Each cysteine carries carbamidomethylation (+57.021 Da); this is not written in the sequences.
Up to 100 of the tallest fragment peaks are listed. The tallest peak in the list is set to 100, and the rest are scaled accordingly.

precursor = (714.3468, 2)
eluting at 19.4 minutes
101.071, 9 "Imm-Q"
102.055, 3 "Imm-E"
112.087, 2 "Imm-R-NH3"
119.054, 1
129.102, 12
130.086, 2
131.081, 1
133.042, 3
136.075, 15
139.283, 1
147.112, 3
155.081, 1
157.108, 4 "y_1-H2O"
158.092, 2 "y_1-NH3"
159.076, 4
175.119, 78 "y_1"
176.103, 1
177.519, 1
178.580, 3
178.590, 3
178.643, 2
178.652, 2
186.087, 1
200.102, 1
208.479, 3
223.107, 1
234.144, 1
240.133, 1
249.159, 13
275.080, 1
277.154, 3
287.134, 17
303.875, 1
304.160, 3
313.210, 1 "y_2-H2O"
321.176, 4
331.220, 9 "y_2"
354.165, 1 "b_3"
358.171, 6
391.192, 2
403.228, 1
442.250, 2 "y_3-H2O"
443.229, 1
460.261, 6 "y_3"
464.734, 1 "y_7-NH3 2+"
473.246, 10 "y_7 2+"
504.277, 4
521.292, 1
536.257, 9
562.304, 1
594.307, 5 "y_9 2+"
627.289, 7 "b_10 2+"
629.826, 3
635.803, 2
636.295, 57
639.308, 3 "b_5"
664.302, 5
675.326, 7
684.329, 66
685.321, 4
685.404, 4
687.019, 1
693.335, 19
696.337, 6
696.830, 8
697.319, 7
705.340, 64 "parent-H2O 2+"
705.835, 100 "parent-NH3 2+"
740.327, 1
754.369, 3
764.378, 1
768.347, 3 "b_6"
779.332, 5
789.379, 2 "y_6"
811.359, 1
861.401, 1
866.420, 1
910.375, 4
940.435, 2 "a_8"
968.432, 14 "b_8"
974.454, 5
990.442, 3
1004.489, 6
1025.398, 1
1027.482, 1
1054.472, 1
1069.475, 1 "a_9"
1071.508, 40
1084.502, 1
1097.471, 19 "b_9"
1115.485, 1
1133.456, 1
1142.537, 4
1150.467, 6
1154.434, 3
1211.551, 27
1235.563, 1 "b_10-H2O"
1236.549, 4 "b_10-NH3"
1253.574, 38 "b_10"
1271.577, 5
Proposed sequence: [-17.0265]-QELEREAEERR [firm]
Modifications: cyclisation to pyroglutamate on the N-terminus; Calculated monoisotopic mass: 1426.6801 Da; Precursor error: -0.7 ppm; Share of listed intensity explained: 46%; Bond coverage: 8 of 10; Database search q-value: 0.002; Source protein: Troponin I, cardiac muscle (TNNI3, P19429); Position in protein: 59-69; Taxon: Homo sapiens; Precursor neutral mass: 1426.679 Da; Order taken from the database: Q1-E2, A7-E8
Another precursor seems to contribute: TGQAPGYSYTAANK, charge 2, m/z 714.84; its peaks: y_1 147.112, b_2 159.076, b_3 287.134, b_4 358.171, y_4 403.228, y_5 504.277, y_7 754.369, y_9 974.454, y_10 1071.508, y_11 1142.537

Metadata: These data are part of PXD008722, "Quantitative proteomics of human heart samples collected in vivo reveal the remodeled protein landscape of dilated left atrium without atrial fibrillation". The sample originates from Homo sapiens. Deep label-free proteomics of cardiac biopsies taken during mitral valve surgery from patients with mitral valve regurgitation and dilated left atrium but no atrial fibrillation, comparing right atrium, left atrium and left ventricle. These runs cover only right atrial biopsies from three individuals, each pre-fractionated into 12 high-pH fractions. Sample conditions: material: right atrium biopsy; clinical group: mitral valve regurgitation; fraction: 4. Peptides were produced with trypsin as the protease. The fragmentation method was HCD, and the measurements were made on Q Exactive.